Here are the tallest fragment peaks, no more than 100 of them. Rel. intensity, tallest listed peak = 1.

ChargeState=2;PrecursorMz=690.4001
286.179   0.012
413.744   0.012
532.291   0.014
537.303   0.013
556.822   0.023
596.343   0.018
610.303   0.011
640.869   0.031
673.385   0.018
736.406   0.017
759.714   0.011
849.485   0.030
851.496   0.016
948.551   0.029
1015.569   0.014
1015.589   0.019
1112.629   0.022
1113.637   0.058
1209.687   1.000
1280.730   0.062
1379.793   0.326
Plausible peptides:
#1 VAPPKDVQALVDK | 0.90
PTMs: none
Chemical formula: C62H106N16O19
Calculated monoisotopic mass: 1378.7820 Da
Mass error: +2.6 ppm
Share of listed intensity explained: 87%
Bonds covered: 5 of 12
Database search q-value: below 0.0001
From protein: Xaa-Pro dipeptidyl-peptidase-like domain-containing protein (BruAb1_0938, Q57DI2)
Peak annotations: 673.385 y6; 1015.569 y9; 1112.629 y10; 556.822 y10(2+); 1209.687 y11; 1280.730 y12; 640.869 y12(2+); 596.343 y11-H2O(2+); 1379.793 precursor; 537.303 int(PPKDV)

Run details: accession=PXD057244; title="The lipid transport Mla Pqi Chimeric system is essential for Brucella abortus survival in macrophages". organism=Brucella abortus. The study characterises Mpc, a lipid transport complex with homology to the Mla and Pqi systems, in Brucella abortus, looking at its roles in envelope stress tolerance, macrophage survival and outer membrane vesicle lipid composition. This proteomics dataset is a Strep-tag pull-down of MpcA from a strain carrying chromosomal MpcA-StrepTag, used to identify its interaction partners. Sample conditions: material: cell lysate; extract: Strep-tag affinity pull-down of MpcA (MagStrep XT beads). The proteins underwent trypsin digestion. Data were collected on timsTOF Pro.